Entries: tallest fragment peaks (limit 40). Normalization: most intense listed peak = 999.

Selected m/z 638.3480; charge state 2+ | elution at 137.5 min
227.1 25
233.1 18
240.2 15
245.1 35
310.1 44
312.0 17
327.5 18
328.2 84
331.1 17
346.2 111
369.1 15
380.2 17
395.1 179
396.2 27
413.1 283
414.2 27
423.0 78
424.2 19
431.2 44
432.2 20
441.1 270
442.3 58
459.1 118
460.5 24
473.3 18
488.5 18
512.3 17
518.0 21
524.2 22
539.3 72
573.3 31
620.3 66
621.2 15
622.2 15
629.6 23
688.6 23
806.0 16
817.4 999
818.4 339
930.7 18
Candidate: EDTIPFLEALK (high)
Mods: none
Chemical formula: C59H94N12O19
Monoisotopic mass: 1274.6758 Da
Share of listed intensity explained: 63%
Bonds covered: 5 of 10
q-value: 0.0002
Protein's organism: Escherichia coli
Order taken from the database: E1-D2, P5-F6, E8-K11
Identified fragments:
- y7, 817.4
- y7 iso1, 818.4
- b4-H2O, 441.1
- b4, 459.1
- b3, 346.2
- b3-H2O, 328.2
- a4, 431.2
- b2, 245.1
- y5, 573.3
- b2-H2O, 227.1
- y4, 460.5

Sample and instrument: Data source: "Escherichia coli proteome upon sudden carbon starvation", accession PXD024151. Derived from Escherichia coli. The study compares the proteome of Escherichia coli in exponential growth in LB with cells that were suddenly shifted to carbon-free M9 salts for 4 hours. Each condition has two biological replicates, analysed label-free. Sample conditions: material: cells. Proteins were proteolysed with trypsin. Mass spectrometer LTQ Orbitrap Elite, fragmentation CID. Fragment m/z values are accurate only to about 0.5.